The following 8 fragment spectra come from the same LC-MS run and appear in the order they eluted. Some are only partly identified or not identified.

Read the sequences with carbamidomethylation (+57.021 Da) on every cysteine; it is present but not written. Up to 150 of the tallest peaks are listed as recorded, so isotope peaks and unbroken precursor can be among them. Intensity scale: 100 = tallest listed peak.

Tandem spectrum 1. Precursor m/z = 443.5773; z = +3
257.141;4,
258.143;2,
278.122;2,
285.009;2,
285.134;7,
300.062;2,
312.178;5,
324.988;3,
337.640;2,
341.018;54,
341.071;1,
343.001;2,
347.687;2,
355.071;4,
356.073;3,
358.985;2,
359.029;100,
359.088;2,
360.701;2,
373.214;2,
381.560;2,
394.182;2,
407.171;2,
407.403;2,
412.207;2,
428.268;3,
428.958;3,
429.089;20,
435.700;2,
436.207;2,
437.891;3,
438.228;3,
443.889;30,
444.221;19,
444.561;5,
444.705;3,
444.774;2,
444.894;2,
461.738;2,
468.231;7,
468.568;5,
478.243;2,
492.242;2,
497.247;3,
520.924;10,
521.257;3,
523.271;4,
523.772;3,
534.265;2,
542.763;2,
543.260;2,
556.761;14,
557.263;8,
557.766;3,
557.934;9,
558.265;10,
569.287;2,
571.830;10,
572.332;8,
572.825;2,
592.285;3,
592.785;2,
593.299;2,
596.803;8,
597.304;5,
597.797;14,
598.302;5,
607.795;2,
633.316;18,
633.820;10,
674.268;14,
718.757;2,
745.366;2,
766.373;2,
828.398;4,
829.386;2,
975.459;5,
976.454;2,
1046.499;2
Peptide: no peptide assigned

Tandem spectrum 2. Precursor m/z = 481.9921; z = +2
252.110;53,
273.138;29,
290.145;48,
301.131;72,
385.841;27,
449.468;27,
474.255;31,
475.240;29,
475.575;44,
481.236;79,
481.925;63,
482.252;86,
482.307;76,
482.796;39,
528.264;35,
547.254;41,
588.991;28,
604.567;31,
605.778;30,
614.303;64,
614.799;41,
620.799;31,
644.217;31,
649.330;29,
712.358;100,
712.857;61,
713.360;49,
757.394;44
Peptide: unassigned

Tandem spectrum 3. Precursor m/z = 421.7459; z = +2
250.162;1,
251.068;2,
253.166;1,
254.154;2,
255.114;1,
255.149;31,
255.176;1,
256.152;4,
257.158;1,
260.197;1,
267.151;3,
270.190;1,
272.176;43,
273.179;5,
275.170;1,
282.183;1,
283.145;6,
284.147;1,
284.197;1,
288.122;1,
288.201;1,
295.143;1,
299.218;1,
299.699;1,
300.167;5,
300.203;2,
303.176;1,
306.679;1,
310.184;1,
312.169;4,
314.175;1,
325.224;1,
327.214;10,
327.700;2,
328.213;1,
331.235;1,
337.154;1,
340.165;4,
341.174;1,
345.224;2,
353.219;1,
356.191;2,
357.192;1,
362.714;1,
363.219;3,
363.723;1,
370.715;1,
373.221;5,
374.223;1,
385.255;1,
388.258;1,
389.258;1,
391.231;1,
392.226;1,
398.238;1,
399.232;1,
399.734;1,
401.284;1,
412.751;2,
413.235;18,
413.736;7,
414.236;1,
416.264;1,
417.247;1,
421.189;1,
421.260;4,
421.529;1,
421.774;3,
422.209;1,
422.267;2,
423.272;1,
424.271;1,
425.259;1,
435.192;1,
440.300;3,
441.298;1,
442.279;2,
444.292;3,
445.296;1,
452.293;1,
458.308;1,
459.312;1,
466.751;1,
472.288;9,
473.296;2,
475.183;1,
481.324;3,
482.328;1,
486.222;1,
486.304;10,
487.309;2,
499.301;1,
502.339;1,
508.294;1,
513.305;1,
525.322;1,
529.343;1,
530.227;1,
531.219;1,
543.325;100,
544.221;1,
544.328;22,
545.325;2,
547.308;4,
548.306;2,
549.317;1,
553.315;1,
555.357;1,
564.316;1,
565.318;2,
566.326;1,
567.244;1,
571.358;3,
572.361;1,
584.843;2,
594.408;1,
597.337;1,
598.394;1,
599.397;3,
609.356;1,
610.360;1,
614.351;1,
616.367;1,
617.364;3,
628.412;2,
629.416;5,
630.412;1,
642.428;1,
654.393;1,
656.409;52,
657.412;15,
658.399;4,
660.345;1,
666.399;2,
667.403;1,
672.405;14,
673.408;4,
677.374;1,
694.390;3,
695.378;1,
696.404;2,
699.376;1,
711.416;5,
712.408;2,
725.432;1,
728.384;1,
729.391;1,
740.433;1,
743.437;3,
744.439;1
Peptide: no confident match

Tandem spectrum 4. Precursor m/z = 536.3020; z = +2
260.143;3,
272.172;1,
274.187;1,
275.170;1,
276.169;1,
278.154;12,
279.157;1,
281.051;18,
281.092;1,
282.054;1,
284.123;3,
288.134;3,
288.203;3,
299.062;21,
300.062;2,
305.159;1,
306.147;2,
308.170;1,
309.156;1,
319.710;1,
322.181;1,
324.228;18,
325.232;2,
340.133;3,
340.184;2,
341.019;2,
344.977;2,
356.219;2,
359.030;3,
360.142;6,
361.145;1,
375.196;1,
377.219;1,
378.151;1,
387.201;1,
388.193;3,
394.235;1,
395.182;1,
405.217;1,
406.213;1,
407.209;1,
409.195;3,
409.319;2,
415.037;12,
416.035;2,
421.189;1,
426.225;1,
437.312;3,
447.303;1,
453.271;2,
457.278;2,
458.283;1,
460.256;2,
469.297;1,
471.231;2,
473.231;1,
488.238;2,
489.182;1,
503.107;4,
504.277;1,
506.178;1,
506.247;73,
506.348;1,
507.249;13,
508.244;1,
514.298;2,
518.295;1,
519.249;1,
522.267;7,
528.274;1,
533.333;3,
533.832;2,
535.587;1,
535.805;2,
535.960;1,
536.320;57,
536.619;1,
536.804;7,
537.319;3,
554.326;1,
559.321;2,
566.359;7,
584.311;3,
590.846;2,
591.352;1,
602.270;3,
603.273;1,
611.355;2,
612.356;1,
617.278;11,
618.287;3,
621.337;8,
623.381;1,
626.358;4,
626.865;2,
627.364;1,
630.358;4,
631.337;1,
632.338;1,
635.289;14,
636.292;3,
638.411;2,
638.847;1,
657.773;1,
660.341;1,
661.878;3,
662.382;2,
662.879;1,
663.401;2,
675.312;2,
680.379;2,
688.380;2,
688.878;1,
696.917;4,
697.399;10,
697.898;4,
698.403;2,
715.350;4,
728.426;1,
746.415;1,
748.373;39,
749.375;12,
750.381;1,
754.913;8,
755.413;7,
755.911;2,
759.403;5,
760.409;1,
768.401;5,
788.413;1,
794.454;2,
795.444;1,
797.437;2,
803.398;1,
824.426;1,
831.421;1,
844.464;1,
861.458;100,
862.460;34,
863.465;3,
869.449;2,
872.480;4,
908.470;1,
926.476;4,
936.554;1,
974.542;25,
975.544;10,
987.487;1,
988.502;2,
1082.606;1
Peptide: no confident match

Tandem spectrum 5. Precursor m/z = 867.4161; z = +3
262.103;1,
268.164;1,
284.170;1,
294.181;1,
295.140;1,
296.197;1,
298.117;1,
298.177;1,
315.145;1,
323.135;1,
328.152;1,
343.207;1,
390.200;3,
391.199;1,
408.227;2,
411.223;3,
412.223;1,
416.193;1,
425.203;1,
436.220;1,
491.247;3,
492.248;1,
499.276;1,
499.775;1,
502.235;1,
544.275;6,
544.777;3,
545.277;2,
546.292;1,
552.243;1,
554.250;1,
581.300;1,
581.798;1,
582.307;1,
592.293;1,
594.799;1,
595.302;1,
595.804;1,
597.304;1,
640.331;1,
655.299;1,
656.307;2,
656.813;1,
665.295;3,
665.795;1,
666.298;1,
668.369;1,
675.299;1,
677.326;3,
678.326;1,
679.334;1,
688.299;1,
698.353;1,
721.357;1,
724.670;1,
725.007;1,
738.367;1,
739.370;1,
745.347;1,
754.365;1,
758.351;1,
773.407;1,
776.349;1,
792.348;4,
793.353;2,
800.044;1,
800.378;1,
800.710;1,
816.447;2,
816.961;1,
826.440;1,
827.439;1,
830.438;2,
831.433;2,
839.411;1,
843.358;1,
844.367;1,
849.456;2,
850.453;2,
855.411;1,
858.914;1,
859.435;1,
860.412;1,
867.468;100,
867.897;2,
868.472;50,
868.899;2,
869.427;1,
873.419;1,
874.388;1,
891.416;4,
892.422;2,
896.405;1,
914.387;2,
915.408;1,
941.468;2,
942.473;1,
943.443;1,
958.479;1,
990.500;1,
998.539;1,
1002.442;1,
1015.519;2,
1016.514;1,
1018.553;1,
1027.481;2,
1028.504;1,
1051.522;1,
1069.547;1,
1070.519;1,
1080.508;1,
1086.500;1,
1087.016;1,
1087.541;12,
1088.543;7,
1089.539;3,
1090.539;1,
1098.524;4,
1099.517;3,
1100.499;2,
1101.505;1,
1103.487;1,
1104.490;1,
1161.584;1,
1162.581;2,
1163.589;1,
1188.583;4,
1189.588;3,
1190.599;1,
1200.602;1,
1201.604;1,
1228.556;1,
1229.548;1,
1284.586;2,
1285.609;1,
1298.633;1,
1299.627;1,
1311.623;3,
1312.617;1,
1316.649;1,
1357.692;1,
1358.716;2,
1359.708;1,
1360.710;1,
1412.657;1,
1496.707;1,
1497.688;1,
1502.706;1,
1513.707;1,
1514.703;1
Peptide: GDTEGAELAVFYFGQGQGGAVDANVK (prob. 0.60)
Fragment annotation: y5 546.292; y9 830.438; y11 1015.519; y13 1200.602; b10 943.443; y10-NH3 941.468; y13-NH3++ 592.293; y10-NH3 13C 942.473; y11 13C 1016.514; y13 13C 1201.604

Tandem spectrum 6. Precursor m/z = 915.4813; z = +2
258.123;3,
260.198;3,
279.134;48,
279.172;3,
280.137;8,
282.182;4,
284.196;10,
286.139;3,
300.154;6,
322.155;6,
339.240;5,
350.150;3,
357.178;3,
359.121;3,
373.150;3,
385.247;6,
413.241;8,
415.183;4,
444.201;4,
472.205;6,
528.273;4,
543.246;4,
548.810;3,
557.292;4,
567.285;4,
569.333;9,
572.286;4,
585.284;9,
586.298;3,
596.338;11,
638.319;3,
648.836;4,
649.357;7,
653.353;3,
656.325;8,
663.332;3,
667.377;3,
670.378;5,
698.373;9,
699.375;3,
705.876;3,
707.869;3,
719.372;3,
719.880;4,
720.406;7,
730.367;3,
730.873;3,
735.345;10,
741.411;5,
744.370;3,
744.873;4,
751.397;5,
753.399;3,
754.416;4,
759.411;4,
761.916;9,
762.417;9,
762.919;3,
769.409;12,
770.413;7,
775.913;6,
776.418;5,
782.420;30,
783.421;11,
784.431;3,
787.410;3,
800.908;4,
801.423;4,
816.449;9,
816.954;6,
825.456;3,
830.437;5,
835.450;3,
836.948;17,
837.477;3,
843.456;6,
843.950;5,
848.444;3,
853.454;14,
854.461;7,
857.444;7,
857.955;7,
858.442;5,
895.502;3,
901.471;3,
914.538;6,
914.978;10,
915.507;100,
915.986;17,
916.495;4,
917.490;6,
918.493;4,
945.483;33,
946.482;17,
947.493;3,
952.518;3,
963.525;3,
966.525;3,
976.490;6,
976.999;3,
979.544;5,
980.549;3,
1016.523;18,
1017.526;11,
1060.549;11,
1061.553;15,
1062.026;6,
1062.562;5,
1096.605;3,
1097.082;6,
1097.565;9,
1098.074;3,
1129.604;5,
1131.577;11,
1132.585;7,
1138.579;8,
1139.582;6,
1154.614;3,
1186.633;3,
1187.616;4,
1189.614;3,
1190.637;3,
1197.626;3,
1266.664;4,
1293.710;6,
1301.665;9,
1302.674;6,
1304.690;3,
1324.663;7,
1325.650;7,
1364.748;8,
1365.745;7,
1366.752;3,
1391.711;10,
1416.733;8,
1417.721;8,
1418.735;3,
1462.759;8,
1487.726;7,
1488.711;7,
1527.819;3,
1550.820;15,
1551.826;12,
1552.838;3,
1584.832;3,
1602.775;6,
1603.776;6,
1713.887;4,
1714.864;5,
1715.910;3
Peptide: not identified

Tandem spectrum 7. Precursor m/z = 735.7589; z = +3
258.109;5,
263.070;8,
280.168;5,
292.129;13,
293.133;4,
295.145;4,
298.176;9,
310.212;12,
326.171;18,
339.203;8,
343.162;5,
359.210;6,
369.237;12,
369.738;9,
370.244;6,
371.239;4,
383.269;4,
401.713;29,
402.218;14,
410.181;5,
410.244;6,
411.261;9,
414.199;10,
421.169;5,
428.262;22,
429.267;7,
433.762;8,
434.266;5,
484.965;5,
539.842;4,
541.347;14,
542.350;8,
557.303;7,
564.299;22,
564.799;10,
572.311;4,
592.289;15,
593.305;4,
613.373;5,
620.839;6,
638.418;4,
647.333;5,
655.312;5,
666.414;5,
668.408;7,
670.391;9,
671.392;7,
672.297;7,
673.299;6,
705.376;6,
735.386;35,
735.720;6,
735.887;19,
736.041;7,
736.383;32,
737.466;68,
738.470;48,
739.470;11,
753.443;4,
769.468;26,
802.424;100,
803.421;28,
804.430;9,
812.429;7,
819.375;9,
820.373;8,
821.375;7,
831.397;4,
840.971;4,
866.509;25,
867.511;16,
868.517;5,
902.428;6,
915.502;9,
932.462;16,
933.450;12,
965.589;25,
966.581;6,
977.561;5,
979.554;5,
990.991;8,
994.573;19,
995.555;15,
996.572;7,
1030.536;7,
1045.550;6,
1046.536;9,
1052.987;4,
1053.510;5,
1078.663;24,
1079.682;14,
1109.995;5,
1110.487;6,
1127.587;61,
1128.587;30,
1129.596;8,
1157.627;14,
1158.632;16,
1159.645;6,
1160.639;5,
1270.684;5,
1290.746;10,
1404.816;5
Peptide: no peptide assigned

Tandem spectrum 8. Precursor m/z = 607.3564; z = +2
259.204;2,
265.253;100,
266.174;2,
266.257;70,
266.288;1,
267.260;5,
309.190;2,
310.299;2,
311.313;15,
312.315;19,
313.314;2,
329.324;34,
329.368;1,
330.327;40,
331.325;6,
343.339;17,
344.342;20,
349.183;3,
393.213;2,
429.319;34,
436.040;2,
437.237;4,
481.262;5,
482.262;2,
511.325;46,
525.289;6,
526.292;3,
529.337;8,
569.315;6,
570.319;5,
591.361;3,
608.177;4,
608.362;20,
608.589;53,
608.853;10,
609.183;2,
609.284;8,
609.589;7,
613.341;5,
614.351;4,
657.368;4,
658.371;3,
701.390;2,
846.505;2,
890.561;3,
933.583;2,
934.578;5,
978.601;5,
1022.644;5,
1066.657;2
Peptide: no reliable match

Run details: Sample source (organism): Myxococcus xanthus DK 1622. The sample: strain: DK1622 background; material: cells. The peptides come from proteins digested with trypsin. MS2 spectra: HCD, acquired on Orbitrap Exploris 480.